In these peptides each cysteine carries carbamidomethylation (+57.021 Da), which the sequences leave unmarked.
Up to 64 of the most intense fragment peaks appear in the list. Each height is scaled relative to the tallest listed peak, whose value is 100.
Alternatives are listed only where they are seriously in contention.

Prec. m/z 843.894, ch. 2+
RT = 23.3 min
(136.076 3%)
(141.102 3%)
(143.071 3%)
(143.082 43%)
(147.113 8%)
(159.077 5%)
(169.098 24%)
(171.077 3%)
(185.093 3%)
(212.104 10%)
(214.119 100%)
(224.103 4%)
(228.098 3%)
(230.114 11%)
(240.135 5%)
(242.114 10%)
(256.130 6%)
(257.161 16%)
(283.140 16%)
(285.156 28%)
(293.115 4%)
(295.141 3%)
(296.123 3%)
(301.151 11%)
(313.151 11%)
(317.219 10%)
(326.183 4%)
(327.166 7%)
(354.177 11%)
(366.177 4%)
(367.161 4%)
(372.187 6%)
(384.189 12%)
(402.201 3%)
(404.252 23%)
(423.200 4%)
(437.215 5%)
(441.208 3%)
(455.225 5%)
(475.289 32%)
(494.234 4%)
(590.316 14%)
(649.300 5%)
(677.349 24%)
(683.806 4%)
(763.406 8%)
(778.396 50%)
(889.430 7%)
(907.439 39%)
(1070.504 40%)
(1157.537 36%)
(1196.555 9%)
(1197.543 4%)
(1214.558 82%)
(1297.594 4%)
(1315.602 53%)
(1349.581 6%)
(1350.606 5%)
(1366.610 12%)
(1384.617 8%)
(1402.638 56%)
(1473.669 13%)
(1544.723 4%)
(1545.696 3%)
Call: AAAASTGSYETSDASGLK (confidence 0.99)
PTMs: none | Chemical formula: C69H111N19O30 | Intensity explained: 80% | Bond coverage: 15 of 17 | Specificity: one end was not made by the enzyme
Peak annotations:
imm Y	136.076
b2+	143.082
y1+	147.113
AS internal	159.077
AAS-H2O internal	212.104
b3+	214.119
AAS internal	230.114
a4+	257.161
b4+	285.156
YE internal	293.115
AAAS internal	301.151
y3+	317.219
b5-H2O+	354.177
b5+	372.187
y4+	404.252
b6-H2O+	455.225
y5+	475.289
y6+	590.316
y13-H2O++	649.300
y7+	677.349
y8+	778.396
y9-H2O+	889.430
y9+	907.439
y10+	1070.504
y11+	1157.537
y12-H2O+	1196.555
y12+	1214.558
y13-H2O+	1297.594
y13+	1315.602
y14-H2O+	1384.617
y14+	1402.638
y15+	1473.669
y16+	1544.723

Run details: Sample organism: Fusarium graminearum. The sample: extract: stress granule-enriched fraction. The peptides result from digestion with trypsin. The experiment used Q Exactive as its mass spectrometer.